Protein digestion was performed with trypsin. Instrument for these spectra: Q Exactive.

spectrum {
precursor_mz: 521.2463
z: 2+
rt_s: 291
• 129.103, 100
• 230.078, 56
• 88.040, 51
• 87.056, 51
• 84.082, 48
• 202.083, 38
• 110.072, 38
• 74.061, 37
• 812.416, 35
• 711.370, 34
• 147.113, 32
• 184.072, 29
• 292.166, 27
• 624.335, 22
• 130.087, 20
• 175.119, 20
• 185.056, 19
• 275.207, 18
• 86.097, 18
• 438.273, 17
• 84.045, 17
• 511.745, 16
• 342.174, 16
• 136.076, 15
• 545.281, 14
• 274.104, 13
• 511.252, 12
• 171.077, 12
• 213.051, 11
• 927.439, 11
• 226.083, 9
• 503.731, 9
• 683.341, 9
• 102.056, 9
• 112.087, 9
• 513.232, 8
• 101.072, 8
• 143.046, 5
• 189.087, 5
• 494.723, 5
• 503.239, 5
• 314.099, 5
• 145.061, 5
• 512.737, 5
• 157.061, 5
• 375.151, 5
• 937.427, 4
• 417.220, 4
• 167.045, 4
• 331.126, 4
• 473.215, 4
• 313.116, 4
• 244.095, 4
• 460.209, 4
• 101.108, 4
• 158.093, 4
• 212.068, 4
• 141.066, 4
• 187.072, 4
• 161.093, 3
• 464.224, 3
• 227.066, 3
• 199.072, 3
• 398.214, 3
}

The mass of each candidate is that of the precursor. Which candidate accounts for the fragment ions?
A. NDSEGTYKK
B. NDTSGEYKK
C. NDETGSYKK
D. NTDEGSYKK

Result: B, NDTSGEYKK. Matches (b and y ions) = 7 for A, 10 for B, 7 for C and 7 for D.

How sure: very high, 99%
Interpreted peaks: 129.103 y(1)-H2O; 230.078 b(2); 88.040 immonium D; 87.056 a(1); 84.082 immonium K-NH3; 202.083 a(2); 74.061 immonium T; 812.416 y(7); 711.370 y(6); 147.113 y(1); 624.335 y(5); 130.087 y(1)-NH3; 275.207 y(2); 438.273 y(3); 84.045 immonium E-H2O; 136.076 immonium Y; 274.104 int. SGE; 213.051 b(2)-NH3; 927.439 y(8); 102.056 immonium E; 314.099 b(3)-NH3; 512.737 precursor-NH3++; 375.151 int. TSGE; 331.126 b(3); 313.116 b(3)-H2O; 101.108 immonium K; 212.068 b(2)-H2O; 464.224 y(8)++